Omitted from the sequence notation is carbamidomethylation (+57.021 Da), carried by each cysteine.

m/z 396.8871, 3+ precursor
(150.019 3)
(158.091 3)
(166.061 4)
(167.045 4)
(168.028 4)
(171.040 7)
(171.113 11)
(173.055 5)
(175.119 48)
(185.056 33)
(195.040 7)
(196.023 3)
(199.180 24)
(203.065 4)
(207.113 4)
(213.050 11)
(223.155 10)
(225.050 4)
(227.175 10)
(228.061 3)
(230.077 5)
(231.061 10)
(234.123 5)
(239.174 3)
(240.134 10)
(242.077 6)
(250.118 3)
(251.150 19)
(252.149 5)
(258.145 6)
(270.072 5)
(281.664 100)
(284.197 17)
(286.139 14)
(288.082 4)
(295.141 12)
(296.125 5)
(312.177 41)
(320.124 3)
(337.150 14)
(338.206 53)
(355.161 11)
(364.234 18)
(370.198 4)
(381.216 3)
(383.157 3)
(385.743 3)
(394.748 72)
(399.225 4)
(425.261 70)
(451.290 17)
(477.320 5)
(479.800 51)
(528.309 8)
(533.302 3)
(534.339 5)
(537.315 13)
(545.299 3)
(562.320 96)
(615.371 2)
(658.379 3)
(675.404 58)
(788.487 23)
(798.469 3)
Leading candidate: DN(deam)GLLLHIHR [0.99]
Chemical formula: C52H85N17O15
Theoretical neutral mass: 1187.6411 Da
Share of listed intensity explained: 81%
Cleavages seen: 9 of 9
Protein match: Ribulose bisphosphate carboxylase large chain (rbcL, Q3C1J4)
Residues the ladder does not order: none
What each peak is: 281.664 is y4++; 562.320 is y4; 394.748 is y6++; 425.261 is y3; 675.404 is y5; 338.206 is y5++; 479.800 is y8++; 175.119 is y1; 312.177 is y2; 199.180 is int(LL-CO); 788.487 is y6; 251.150 is int(LH); 364.234 is int(LLH); 451.290 is y7++; 284.197 is int(GLL); 286.139 is int(N(deam)GL); 537.315 is y9++; 171.113 is int(GL); 213.050 is b2-H2O; 223.155 is int(LH-CO); 231.061 is b2; 227.175 is int(LL); 270.072 is b3-H2O; 477.320 is int(LLLH); 173.055 is int(N(deam)G); 203.065 is a2; 399.225 is int(N(deam)GLL); 288.082 is b3; 658.379 is y5-NH3; 158.091 is y1-NH3; 383.157 is b4-H2O; 545.299 is y4-NH3

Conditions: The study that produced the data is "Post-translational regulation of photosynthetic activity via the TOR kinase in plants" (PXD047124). The sample originates from Nicotiana benthamiana. Sample details: material: leaf; treatment: biotin labelling; time: 30 min; extract: streptavidin enrichment of biotinylated proteins. Proteolysis was carried out with trypsin. Instrument: Q Exactive; fragmentation: HCD.